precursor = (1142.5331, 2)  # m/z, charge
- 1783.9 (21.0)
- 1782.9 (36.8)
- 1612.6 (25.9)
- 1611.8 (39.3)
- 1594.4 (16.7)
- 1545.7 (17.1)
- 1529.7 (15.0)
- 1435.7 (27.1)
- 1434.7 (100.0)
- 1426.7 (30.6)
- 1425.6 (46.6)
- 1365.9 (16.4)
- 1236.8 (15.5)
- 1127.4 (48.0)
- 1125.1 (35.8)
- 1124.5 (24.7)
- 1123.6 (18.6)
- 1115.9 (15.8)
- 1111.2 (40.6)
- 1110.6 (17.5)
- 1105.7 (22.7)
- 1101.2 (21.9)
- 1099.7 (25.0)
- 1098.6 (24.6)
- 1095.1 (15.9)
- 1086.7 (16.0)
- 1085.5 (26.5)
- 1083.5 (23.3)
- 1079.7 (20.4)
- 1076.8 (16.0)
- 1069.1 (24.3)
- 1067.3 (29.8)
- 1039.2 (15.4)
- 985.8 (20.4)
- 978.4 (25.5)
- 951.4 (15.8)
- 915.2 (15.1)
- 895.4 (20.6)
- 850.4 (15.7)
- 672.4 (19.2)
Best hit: M[+15.9949]PSAVGYQPTLGTEM[+15.9949]GSLQER (confidence 90%)
Modifications: oxidation on M1 and oxidation on M15; Theoretical neutral mass: 2283.0511 Da; Precursor mass error: +0.2 ppm; Matched intensity: 29%; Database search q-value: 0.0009; Order not fixed by the main ion series: P2-V5, G6-Q8, P9-T10, G12-R21
Peak assignments: y10 1123.6; y11 1236.8; y13 1434.7; y16 1782.9; y20²⁺ 1069.1; b8 850.4; y6-NH3 672.4; y14-NH3 1545.7; y13 M+1 1435.7; y16 M+1 1783.9

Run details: The sample was obtained from Ceratopteris richardii. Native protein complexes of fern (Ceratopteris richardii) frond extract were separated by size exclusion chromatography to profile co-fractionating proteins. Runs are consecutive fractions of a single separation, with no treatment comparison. The sample: run type: fraction series; material: frond extract; extract: native extract, size exclusion chromatography. Proteins were digested with trypsin. Instrument used: Orbitrap Fusion. Fragment tolerance: 0.5 m/z.